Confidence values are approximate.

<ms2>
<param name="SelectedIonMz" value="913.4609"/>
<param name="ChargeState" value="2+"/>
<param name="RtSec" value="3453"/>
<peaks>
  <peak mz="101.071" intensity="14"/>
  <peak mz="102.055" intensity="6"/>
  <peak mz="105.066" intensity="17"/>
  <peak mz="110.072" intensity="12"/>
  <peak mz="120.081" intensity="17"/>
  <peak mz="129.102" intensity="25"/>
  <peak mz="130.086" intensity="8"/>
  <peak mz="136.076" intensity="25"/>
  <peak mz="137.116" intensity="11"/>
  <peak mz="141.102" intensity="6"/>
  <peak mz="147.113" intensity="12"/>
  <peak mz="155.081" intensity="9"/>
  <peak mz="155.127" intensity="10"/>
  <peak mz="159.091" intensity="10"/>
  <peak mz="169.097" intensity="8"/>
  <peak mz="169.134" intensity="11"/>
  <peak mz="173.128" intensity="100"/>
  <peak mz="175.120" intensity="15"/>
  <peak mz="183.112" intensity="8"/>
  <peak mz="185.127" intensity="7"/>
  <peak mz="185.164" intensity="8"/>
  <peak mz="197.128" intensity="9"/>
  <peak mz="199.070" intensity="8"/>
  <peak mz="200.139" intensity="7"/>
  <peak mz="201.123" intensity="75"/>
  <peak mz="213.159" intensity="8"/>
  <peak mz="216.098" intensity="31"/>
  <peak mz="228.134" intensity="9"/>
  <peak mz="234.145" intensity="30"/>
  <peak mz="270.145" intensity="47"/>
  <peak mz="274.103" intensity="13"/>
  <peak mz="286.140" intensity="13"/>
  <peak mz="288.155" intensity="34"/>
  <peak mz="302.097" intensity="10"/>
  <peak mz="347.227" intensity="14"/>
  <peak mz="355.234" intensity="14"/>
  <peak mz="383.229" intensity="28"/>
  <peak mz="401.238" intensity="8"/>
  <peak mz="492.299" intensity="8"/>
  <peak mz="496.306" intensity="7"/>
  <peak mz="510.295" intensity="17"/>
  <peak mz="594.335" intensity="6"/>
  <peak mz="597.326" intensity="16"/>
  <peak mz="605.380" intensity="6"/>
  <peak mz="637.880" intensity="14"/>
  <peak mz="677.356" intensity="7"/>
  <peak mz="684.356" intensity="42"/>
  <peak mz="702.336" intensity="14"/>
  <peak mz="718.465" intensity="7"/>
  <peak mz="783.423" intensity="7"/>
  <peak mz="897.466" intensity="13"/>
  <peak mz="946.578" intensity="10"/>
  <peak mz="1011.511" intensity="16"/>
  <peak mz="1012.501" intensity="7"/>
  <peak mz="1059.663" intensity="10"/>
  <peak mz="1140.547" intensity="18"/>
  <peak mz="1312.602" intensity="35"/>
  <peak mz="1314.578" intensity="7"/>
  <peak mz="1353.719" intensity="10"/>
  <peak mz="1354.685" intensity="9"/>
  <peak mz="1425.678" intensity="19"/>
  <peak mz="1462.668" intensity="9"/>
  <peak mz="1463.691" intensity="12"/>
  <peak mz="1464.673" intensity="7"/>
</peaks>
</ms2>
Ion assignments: immonium E (102.055), y1-H2O (129.102), y1-NH3 (130.086), immonium Y (136.076), y1 (147.113), a2 (173.128), b2-H2O (183.112), b2 (201.123), y2 (234.145), b3-H2O (270.145), int(D(cam)E-CO) (274.103), int(LD(cam)) (286.140), b3 (288.155), int(D(cam)E) (302.097), y3 (347.227), b4-H2O (383.229), b4 (401.238), y4 (510.295), y5 (597.326), y6 (684.356), y7 (783.423), y8 (897.466), y9 (1011.511), y10 (1140.547), y11 (1312.602), y12 (1425.678), b13-NH3 (1462.668)
Putative IDs: {"TVSLLD(cam)ENNVSSYLSK": "85%"}
Modified residues: carbamidomethylation on D6; Backbone bonds with an ion: 14 of 15; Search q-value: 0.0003; Protein: DNA-dependent protein kinase catalytic subunit (PRKDC, P78527); Position in protein: 3303-3318; Protein's organism: Homo sapiens; Stretches of unproven order: T1-V2

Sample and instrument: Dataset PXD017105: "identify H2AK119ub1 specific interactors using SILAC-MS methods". The sample is from Homo sapiens. For digestion, trypsin was used. Measured on Q Exactive (HCD).